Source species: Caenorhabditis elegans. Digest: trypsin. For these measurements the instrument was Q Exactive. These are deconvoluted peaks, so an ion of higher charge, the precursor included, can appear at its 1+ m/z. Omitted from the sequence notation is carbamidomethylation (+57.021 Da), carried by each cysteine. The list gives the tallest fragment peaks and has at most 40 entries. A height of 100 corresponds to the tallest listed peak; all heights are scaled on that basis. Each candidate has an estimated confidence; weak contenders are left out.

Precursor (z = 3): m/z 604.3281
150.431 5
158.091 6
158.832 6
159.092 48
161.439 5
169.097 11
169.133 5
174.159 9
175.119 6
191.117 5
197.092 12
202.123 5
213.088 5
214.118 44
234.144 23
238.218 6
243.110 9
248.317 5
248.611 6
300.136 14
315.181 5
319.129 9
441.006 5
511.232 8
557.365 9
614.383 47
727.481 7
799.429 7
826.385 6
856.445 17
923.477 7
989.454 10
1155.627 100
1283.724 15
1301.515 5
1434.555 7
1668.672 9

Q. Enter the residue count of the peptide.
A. The peptide has 17 residues.

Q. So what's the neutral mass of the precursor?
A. Neutral mass = 3 × (m/z − 1.00728) = 1809.962 Da.

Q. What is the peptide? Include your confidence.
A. VNAGWKPDTDIGPLISK
Confidence: firm
Other possibilities: none

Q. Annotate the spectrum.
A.
1155.627  y11
159.092  imm W
614.383  y6
214.118  b2
234.144  y2
856.445  y16++
1283.724  y12
197.092  b2-NH3
557.365  y5
243.110  int(NAG)
511.232  b5-NH3
799.429  y15++
727.481  y7
315.181  int(WK)
213.088  int(PD)

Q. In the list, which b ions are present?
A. b2.